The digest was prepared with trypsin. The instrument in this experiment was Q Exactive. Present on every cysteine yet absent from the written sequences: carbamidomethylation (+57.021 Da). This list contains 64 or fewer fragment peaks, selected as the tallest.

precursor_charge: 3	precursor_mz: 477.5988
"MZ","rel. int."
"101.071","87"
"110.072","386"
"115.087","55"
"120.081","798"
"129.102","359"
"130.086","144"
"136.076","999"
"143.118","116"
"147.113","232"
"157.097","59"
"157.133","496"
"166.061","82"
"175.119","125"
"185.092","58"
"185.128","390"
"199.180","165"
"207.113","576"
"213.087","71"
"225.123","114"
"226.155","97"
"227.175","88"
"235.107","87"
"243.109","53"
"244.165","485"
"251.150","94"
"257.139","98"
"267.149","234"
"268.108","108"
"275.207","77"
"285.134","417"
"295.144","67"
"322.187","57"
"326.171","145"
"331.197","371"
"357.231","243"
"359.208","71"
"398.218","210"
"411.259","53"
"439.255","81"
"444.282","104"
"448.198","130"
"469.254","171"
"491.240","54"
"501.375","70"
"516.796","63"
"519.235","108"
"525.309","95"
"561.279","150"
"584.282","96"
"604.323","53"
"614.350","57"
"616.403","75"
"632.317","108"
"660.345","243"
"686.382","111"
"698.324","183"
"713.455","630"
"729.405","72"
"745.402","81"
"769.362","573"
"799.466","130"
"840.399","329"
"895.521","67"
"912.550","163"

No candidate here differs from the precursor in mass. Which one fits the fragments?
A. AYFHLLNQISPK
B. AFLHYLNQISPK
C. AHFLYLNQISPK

Candidate A, AYFHLLNQISPK.

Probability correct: 99%
Annotation:
101.071	Q immonium
110.072	H immonium
120.081	F immonium
129.102	y1-H2O+
130.086	y1-NH3+
136.076	Y immonium
147.113	y1+
157.097	y3-H2O++
185.092	int. SP
199.180	int. LL-CO
207.113	a2+
226.155	y2-H2O+
227.175	int. LL
235.107	b2+
243.109	int. NQ
244.165	y2+
251.150	int. HL
257.139	int. FH-CO
285.134	int. FH
331.197	y3+
398.218	int. FHL
444.282	y4+
448.198	int. YFH
491.240	a4+
516.796	y9-NH3++
519.235	b4+
525.309	y9++
561.279	int. YFHL
604.323	a5+
632.317	b5+
686.382	y6+
745.402	b6+
799.466	y7+
895.521	y8-NH3+
912.550	y8+